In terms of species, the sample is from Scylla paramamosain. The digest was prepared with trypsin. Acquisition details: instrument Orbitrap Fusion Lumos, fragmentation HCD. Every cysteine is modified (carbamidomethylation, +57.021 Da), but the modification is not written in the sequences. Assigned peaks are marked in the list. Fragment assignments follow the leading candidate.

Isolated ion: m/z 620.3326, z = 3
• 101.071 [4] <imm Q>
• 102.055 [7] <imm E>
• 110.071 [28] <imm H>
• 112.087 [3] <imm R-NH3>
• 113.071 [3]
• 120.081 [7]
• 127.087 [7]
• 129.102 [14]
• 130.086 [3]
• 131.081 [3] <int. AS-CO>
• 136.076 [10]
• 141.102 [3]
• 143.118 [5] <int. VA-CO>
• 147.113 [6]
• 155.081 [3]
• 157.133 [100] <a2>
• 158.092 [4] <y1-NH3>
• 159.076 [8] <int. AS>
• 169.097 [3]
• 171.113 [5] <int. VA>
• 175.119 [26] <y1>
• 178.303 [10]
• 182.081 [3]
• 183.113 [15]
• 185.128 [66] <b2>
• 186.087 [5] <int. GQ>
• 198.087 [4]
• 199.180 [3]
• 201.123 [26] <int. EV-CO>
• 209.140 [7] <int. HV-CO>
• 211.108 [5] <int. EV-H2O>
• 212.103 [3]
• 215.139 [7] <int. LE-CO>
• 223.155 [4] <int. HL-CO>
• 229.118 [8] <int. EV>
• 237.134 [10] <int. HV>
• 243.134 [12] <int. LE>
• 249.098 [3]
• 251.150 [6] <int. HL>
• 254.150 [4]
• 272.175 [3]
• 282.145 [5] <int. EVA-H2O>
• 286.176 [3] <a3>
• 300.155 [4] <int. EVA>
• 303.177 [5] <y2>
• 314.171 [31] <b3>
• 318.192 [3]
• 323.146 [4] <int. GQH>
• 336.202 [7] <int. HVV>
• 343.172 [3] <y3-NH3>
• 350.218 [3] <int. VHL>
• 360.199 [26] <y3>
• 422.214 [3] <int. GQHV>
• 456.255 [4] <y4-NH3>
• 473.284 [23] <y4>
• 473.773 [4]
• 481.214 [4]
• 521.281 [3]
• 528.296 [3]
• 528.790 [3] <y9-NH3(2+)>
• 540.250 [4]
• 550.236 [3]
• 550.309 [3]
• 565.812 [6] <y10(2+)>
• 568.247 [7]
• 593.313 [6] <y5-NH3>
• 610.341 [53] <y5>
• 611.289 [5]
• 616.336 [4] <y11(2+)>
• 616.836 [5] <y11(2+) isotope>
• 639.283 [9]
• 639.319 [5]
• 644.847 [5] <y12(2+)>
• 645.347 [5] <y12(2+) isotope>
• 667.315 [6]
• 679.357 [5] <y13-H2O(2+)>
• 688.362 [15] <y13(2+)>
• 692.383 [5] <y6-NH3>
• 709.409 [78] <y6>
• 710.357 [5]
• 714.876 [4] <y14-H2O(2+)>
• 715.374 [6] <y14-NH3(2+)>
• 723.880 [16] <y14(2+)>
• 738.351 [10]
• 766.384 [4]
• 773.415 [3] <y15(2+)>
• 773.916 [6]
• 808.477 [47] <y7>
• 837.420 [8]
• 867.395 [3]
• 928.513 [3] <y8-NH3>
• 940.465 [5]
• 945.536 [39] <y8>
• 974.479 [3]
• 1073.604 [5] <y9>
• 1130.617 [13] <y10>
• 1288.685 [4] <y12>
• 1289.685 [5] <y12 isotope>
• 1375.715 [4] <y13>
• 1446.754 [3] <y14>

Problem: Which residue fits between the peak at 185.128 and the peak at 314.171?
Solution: Gap: 129.043 | Match: glutamate (E) | Residue mass: 129.043

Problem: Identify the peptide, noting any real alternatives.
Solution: ALEVASGTGQHVVHLGQR, probability 99%

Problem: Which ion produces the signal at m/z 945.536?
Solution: The signal at m/z 945.536 is annotated y8: the last 8 residues (HVVHLGQR), charge 1+.

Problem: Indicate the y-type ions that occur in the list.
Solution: y1, y2, y3, y4, y5, y6, y7, y8, y9, y10, y11, y12, y13, y14 and y15.

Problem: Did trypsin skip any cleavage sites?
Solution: No missed sites.